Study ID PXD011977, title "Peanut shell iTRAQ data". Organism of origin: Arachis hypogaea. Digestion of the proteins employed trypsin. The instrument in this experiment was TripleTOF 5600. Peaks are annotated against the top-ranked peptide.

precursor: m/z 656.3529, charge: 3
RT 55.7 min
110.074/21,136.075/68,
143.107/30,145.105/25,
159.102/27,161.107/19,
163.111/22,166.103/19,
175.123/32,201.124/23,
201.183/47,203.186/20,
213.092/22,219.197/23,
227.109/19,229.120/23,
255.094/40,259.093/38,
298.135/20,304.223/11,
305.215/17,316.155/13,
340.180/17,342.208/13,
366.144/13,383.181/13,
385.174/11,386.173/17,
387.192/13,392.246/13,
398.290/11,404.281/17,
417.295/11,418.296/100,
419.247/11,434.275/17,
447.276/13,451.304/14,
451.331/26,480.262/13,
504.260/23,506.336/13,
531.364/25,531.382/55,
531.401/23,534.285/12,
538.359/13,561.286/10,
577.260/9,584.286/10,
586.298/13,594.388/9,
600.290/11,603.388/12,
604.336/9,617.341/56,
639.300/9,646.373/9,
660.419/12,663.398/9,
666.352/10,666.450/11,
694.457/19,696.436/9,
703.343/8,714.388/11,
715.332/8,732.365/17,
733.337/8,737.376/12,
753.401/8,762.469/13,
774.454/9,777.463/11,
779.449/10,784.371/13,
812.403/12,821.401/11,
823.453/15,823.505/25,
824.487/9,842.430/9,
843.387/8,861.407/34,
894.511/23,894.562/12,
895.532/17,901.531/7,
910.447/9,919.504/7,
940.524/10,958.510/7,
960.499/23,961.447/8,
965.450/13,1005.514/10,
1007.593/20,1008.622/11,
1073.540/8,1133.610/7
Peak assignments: imm. Y = 136.08, whole tag = 305.22, b1 = 418.30, y4 = 504.26, b2 = 531.38, y5 = 617.34, a3 = 666.45, b3 = 694.46, y6-NH3 = 715.33, y6 = 732.37, y7-H2O = 843.39, y7 = 861.41, b5 = 894.51, b6 = 1007.59, y9 = 1073.54
Matches:
- [iTRAQ8plex]-LIYEAIVEDLSQNR	0.99
Molecular formula: C80[13C]7H143N22[15N]O28 | Theoretical neutral mass: 1966.0678 Da | Matched intensity: 27% | Bonds covered: 9 of 13 | Measured neutral mass: 1966.037 Da | Order not fixed by the main ion series: E4-A5, S11-R14